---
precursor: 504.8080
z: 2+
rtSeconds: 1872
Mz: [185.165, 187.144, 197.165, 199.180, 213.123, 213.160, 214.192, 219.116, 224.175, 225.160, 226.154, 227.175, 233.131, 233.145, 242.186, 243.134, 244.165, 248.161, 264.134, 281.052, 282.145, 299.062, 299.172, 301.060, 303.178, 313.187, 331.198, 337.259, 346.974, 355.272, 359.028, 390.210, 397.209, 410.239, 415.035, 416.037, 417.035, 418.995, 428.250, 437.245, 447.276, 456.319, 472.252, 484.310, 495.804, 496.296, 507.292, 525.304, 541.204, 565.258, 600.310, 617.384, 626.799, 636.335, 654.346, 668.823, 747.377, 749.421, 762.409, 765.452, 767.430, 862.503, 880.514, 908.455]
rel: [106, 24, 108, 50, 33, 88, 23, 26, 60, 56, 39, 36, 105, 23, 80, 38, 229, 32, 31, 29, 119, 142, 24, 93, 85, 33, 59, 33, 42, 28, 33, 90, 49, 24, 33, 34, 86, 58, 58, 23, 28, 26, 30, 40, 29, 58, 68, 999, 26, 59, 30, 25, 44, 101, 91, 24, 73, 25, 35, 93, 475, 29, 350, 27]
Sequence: KLLEPPSPK (prob. 99%)
Molecular formula: C47H81N11O13
Calculated mass: 1007.6015 Da
Share of listed intensity explained: 66%
Bond coverage: 8 of 8
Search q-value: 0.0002
Organism: Chlorobaculum tepidum
Observed mass: 1007.601 Da
Ions assigned: {"internal-LL-CO": 199.180, "a2": 214.192, "b2-H2O": 224.175, "b2-NH3": 225.160, "y2-H2O": 226.154, "internal-LL": 227.175, "b2": 242.186, "internal-LE": 243.134, "y2": 244.165, "internal-PPS-H2O": 264.134, "internal-PPS": 282.145, "y3-H2O": 313.187, "y3": 331.198, "b3-H2O": 337.259, "b3": 355.272, "y4-H2O": 410.239, "y4": 428.250, "a4": 456.319, "b4": 484.310, "parent-H2O^2": 495.804, "parent-NH3^2": 496.296, "y5-H2O": 507.292, "y5": 525.304, "y6-H2O": 636.335, "y6": 654.346, "y7-H2O": 749.421, "b7": 765.452, "y7": 767.430, "b8": 862.503, "y8": 880.514}

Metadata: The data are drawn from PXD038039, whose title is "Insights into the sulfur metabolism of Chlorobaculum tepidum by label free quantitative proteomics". The material is from Chlorobaculum tepidum TLS. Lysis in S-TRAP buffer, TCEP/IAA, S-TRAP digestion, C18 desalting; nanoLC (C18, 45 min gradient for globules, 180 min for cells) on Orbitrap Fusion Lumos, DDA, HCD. Conditions of this sample: material: extracellular sulfur globules; time: 40 hours post incubation. The protease here was trypsin. Spectra were acquired by HCD fragmentation.